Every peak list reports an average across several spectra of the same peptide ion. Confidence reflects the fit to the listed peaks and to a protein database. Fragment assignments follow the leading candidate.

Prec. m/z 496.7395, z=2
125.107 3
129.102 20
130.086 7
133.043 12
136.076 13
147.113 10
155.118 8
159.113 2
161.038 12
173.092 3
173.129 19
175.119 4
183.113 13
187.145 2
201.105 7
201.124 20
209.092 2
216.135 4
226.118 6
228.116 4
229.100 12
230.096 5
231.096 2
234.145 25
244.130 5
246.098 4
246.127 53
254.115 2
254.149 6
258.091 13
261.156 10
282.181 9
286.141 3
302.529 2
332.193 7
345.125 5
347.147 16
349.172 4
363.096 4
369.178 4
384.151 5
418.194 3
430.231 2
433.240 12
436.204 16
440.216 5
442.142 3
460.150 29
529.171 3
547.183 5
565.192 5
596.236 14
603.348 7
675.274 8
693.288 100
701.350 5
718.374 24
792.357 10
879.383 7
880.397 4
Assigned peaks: y1+ (147.11), y2+ (234.15), y3+ (349.17), y4+ (436.20), y5+ (596.24), y6+ (693.29), y6++ (347.15), y7+ (792.36), y8+ (879.38), b2+ (201.12), y1-H2O+ (129.10), y1-NH3+ (130.09), y2-H2O+ (216.14), y4-H2O+ (418.19), y6-H2O+ (675.27), b2-H2O+ (183.11), b3-H2O+ (282.18), a2+ (173.13), int(PC[+57.0215]-CO) (230.10), int(PC[+57.0215]) (258.09), int(PC[+57.0215]S) (345.13), int(C[+57.0215]SD) (363.10), int(PC[+57.0215]SD) (460.15), int(PC[+57.0215]SDS) (547.18), Imm-C(cam) (133.04), int(PC[+57.0215]-CO) M+1 (231.10), y8+ M+1 (880.40)
Best candidate: LSVPC[+57.0215]SDSK
Match probability: 0.99
Elemental formula: C40H69N11O16S
Explained intensity: 61%

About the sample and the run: The specimen is from Escherichia coli. The peptide ions were fragmented by HCD.